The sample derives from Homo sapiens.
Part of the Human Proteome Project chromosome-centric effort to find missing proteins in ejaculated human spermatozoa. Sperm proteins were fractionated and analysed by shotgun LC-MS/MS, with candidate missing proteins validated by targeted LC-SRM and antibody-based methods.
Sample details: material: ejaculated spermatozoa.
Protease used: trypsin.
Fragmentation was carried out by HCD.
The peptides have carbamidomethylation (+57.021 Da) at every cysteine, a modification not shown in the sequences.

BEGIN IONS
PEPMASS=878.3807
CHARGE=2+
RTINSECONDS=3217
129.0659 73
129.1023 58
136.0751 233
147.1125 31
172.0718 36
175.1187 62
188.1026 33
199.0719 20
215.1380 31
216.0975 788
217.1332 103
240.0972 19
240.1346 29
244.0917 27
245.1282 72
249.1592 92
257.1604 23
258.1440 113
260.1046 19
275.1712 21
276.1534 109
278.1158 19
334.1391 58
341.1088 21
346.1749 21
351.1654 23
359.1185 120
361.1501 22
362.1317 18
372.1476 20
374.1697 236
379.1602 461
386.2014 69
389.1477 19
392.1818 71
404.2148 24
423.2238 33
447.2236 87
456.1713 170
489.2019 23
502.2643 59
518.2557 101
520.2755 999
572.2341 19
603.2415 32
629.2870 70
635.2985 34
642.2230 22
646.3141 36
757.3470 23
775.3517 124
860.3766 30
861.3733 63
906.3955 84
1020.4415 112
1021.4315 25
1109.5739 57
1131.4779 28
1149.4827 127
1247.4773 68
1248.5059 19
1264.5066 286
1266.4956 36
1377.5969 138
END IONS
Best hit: TNYIN[+0.9840]ENMEQNEQK
Match confidence: 0.99
Could also be: -
Calculated mass: 1754.7417 Da
Share of listed intensity explained: 56%
Measured neutral mass: 1754.747 Da
Order taken from the database: T1-N2
Annotated peaks: 129.1023 [y1-18], 136.0751 [Imm-Y], 147.1125 [y1], 188.1026 [a2], 199.0719 [b2-17], 216.0975 [b2], 244.0917 [internal EN], 257.1604 [y2-18], 258.1440 [y2-17], 275.1712 [y2], 341.1088 [internal N[+0.9840]EN-18], 351.1654 [a3], 359.1185 [internal N[+0.9840]EN], 361.1501 [b3-18], 362.1317 [b3-17], 372.1476 [internal EQN], 379.1602 [b3], 386.2014 [y3-18], 389.1477 [internal MEQ], 392.1818 [internal YIN[+0.9840]], 404.2148 [y3], 518.2557 [y4], 629.2870 [y5-17], 646.3141 [y5], 757.3470 [y6-18], 775.3517 [y6], 906.3955 [y7], 1020.4415 [y8], 1131.4779 [y9-18], 1149.4827 [y9], 1247.4773 [y10-17], 1264.5066 [y10], 1377.5969 [y11]